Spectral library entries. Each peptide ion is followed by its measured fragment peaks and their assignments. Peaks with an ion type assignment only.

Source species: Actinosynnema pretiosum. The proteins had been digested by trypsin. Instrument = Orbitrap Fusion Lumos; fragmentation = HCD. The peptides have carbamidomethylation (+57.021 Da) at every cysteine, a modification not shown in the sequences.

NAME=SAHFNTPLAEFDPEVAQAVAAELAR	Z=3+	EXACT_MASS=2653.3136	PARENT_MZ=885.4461
m/e, I(rel), Ion
110.071, 35, H immonium
120.081, 40, F immonium
175.119, 37, y1
199.107, 28, int TP
201.087, 21, int AE
227.102, 86, int PE
278.122, 19, b3-H2O
296.134, 59, b3
326.171, 23, int PEV
342.130, 17, int DPE
359.242, 27, y3
443.204, 29, b4
557.246, 22, b5
559.319, 27, y5
630.363, 54, y6
640.280, 32, b6-H2O
658.293, 47, b6
729.426, 55, y7
800.461, 68, y8
868.434, 25, b8
911.491, 22, y9-NH3
928.521, 47, y9
999.559, 100, y10
1097.559, 19, y21-H2O(2+)
1098.616, 33, y11
1324.731, 44, y13
1330.608, 24, b12
Estimated confidence: almost certain, 99%

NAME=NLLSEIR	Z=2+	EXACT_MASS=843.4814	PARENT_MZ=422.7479
m/e, I(rel), Ion
102.055, 3, E immonium
158.092, 13, y1-NH3
175.119, 43, y1
183.112, 41, int LS-H2O
189.087, 3, int SE-CO
200.139, 100, a2
201.122, 5, int LS
217.081, 15, int SE
228.134, 9, b2
271.175, 29, y2-NH3
288.202, 75, y2
312.154, 17, int LSE-H2O
324.191, 5, b3-NH3
330.165, 10, int LSE
399.234, 4, y3-H2O
417.246, 9, y3
487.248, 6, y4-NH3
504.276, 58, y4
599.348, 7, y5-H2O
600.337, 4, y5-NH3
617.360, 68, y5
730.442, 4, y6
Estimated confidence: almost certain, 99%